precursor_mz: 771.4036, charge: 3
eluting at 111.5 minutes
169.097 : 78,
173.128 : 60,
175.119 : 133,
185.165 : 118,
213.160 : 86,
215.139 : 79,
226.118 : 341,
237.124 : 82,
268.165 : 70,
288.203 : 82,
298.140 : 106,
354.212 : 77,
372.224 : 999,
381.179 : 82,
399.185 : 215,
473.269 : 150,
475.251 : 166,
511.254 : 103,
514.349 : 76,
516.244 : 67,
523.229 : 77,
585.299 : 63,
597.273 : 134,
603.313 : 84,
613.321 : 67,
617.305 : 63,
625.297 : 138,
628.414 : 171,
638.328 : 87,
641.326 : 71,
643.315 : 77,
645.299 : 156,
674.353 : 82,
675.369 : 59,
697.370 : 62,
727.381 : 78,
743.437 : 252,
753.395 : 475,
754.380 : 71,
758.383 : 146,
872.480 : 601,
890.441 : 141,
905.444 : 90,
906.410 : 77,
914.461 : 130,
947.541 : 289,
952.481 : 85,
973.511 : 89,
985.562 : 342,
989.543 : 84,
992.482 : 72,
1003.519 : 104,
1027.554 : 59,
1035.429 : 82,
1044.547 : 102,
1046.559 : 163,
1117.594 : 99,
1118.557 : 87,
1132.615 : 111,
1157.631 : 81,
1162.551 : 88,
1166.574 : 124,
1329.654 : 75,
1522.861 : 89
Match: TYSGHVLFSTSFIEDNIILR
Assignment confidence: 99%
Other candidates: -
Modified residues: none
Calculated mass: 2311.1848 Da
Bond coverage: 10 of 19
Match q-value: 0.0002
Source protein: ABC transporter domain-containing protein (g.20062, A0A1B6F927)
Position in protein: 960-979
Observed mass: 2311.189 Da
Marked peaks: 175.119: y1, 237.124: a2, 288.203: y2, 372.224: y6++, 617.305: a6, 628.414: y5, 645.299: b6, 743.437: y6, 758.383: b7, 872.480: y7, 905.444: b8, 985.562: y8, 992.482: b9, 1162.551: b11-H2O

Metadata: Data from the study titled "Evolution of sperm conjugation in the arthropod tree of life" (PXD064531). Sample details: organism: Cuerna striata; material: spermatostyles (pooled from several males); extract: SDS-PAGE gel slice, in-gel tryptic digest; fraction: gel slice 2. Proteolysis: trypsin. These spectra were measured on Orbitrap Fusion Lumos.